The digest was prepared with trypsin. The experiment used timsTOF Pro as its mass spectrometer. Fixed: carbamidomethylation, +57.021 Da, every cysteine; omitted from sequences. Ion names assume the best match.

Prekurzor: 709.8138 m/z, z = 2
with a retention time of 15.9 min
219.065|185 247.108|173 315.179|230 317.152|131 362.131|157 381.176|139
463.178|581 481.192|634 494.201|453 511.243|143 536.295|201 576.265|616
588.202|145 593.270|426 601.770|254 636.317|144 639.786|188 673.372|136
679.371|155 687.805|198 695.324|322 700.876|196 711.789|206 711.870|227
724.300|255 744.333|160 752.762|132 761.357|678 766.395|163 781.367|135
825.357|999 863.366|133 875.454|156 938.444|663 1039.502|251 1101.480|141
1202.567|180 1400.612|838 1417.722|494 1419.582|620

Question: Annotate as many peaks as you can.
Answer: 315.179 y3-64, 362.131 b3-18, 463.178 b4-18, 481.192 b4, 494.201 y4, 511.243 y9-18^2, 576.265 b5-18, 593.270 y5, 601.770 y10^2, 695.324 b6, 724.300 y6, 761.357 y7-64, 825.357 y7, 938.444 y8, 1039.502 y9, 1202.567 y10

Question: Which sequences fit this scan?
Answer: DTYTLTMVDGM(ox)R - high, 99%

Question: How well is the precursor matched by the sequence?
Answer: With a calculated m/z of 709.8182, the error comes to -6.1 ppm.

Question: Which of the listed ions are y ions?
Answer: y4, y5, y6, y7, y8, y9 and y10.

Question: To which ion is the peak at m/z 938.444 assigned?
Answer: The signal at m/z 938.444 is annotated y8: the last 8 residues (LTMVDGMR), charge 1+.